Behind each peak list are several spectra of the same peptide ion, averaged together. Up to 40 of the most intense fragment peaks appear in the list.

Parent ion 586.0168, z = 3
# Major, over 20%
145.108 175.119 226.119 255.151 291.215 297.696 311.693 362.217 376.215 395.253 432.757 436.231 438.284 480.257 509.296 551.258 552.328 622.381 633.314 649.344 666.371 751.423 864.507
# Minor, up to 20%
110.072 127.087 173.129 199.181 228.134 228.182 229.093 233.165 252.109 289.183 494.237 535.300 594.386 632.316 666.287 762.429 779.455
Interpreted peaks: 291.215 y1 | 438.284 y2 | 552.328 y3 | 666.371 y4 | 779.455 y5 | 395.253 b2 | 509.296 b3 | 255.151 b3^2+ | 622.381 b4 | 311.693 b4^2+ | 751.423 b5 | 376.215 b5^2+ | 864.507 b6 | 432.757 b6^2+ | 535.300 y3-17 | 649.344 y4-17 | 762.429 y5-17 | 594.386 a4 | 228.134 internal NI | 229.093 internal NN | 252.109 internal HN | 494.237 internal HNIE | 110.072 imm(H) | 145.108 intact tag
Rank 1: (+144.10)-IHNIELLLNNFK(+144.10) 99%
Modified residues: an iTRAQ 4-plex tag on the N-terminus and an iTRAQ 4-plex tag on K12
Formula: C76[13C]6H134N20[15N]2O20
Matched intensity: 69%
Residues the ladder does not order: I1-H2

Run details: The sample was prepared from Plasmodium falciparum. Peptide fragmentation: HCD.